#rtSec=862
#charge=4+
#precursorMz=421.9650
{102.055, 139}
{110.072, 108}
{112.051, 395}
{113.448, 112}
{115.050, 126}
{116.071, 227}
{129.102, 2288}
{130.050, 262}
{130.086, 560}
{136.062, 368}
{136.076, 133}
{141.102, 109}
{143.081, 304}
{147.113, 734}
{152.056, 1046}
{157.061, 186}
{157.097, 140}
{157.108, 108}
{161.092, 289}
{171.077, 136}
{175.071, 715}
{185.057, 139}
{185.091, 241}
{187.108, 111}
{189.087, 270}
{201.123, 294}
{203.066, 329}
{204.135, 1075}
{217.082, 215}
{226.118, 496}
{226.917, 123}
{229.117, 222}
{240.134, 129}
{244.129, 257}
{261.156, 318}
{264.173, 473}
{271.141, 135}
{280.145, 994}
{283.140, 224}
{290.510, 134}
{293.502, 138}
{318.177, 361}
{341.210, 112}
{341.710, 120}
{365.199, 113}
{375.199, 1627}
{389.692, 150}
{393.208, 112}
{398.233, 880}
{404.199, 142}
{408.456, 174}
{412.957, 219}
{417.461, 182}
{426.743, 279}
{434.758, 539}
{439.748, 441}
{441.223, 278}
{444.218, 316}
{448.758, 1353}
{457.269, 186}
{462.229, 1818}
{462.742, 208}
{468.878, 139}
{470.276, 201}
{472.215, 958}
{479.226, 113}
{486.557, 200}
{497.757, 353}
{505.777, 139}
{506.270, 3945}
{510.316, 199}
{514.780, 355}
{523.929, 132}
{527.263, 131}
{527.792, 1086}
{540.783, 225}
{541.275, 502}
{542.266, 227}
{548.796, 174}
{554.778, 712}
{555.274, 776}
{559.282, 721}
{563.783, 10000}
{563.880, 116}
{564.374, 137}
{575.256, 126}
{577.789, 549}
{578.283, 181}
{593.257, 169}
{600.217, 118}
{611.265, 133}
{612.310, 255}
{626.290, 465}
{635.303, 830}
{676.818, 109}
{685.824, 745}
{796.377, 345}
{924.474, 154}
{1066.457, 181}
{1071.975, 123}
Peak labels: 147.113: y1+ +K, 261.156: y2+ +N, 318.177: y3+ +G, 375.199: y4+ +G, 462.229: y5+ +S, 559.282: y6+ +P, 280.145: y6++, 264.173: b4++, 341.210: b6++ +PG, 398.233: b7++ +N, 448.758: b8++ +T, 506.270: b9++ +D, 563.783: b10++ +D, 612.310: b11++ +P, 129.102: y1-H2O+, 130.086: y1-NH3+, 244.129: y2-NH3+, 444.218: y5-H2O+, 541.275: y6-H2O+, 271.141: y6-H2O++, 510.316: b4-NH3+, 439.748: b8-H2O++, 497.757: b9-NH3++, 554.778: b10-H2O++, 555.274: b10-NH3++, 417.461: parent-H2O++++, 115.050: internal GG, 157.097: internal PS-CO, 185.091: internal PS, 189.087: internal TD-CO, 217.082: internal TD
Candidates, best first:
- RITRPGNTDDPSGGNK | high
Elemental formula: C67H113N25O26 | Calculated mass: 1683.8289 Da | Explained intensity: 62% | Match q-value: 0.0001 | Protein match: Heterogeneous nuclear ribonucleoprotein L-like (HNRNPLL, Q8WVV9) | Position in protein: 152-167 | Order not shown by the fragments: R1-R4, P5-G6

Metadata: The sample was sourced from Homo sapiens. Recorded for this sample: material: brain; extract: sarkosyl-insoluble fraction; method: label-free LC-MS/MS, Q Exactive Plus. Cleavage enzyme: trypsin. Acquired with HCD fragmentation.